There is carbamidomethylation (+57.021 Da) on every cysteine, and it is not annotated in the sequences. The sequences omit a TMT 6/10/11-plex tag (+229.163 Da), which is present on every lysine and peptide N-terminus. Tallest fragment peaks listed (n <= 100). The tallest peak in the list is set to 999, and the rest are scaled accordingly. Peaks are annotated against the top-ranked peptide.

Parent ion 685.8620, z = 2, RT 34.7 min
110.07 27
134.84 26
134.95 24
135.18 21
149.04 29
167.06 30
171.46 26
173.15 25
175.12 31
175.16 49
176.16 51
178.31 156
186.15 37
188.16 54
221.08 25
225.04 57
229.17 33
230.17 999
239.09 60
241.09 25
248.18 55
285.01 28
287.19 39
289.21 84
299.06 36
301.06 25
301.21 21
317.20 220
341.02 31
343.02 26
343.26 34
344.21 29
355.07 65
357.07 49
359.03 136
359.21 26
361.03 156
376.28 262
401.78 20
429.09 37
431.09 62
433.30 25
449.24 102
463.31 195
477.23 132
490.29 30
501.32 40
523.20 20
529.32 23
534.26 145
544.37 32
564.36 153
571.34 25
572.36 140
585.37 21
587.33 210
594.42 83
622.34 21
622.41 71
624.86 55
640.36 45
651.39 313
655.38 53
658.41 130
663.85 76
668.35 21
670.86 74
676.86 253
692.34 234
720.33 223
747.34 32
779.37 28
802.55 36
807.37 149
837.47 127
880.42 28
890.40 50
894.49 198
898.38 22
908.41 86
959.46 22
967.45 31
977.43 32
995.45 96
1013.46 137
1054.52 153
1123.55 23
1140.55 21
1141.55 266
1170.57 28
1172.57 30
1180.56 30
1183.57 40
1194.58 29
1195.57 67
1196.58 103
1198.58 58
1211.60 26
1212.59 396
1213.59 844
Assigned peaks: 376.28 (y1 +K); 463.31 (y2 +S); 564.36 (y3 +T); 651.39 (y4 +S); 837.47 (y5 +W); 894.49 (y6 +G); 1054.52 (y7 +C); 317.20 (b1 +S); 477.23 (b2 +C); 534.26 (b3 +G); 720.33 (b4 +W); 807.37 (b5 +S); 908.41 (b6 +T); 995.45 (b7 +S); 890.40 (b6-H2O); 977.43 (b7-H2O); 289.21 (a1); 449.24 (a2); 692.34 (a4); 779.37 (a5); 880.42 (a6); 967.45 (a7); 676.86 (p-H2O++); 230.17 (tag ion)
Likeliest peptide: SCGWSTSK (almost certain)
Chemical formula: C53[13C]8H97N13[15N]2O18S
Explained intensity: 46%
Bonds covered: 7 of 7
Neutral mass: 1369.709 Da
Specificity: one end was not made by the enzyme
Order not fixed by the main ion series: none

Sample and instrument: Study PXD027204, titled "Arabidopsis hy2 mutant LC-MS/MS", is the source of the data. Biological source: Arabidopsis thaliana. Sample details: strain: Col-4; material: seedlings; genotype: wild type; medium: half-strength Murashige and Skoog, 1% sucrose, agar; fraction: 5. Digested with trypsin. Recorded with HCD fragmentation (instrument: Orbitrap Fusion Lumos).